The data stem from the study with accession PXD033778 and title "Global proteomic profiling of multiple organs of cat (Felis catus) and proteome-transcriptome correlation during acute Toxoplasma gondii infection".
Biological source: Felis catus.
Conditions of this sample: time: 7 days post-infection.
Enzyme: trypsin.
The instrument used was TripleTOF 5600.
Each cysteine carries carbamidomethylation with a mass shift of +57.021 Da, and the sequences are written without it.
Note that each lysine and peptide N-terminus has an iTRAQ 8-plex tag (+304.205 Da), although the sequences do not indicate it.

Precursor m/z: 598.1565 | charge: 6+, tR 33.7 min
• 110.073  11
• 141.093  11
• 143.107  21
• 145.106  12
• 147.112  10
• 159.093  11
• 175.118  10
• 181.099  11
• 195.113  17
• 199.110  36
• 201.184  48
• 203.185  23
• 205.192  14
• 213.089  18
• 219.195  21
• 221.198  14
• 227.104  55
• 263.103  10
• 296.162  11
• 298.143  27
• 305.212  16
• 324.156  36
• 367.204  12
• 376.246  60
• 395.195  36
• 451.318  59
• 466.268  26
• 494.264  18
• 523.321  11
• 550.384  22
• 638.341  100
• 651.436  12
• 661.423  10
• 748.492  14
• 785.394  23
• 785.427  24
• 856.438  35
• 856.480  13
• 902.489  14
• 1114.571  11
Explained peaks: 451.318 y1 +K, 550.384 y2 +V, 651.436 y3 +T, 748.492 y4 +P, 376.246 b1 +A, 523.321 b2 +F, 638.341 b3 +D, 785.427 b4 +F, 856.438 b5 +A, 324.156 PPE internal, 395.195 APPE internal, 494.264 PPEAV internal, 902.489 PEQKD internal, 305.212 cleaved tag
Peptide matches:
1. AFDFAPPEAVPEQKDPDPEFPTVK (90%)
Formula: C145[13C]21H251N36[15N]3O48; Matched intensity: 49%; Backbone bonds with an ion: 9 of 23; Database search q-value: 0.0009; Protein: Phosphoglucomutase 2 (PGM2, A0ABI7YVM4); Precursor neutral mass: 3582.895 Da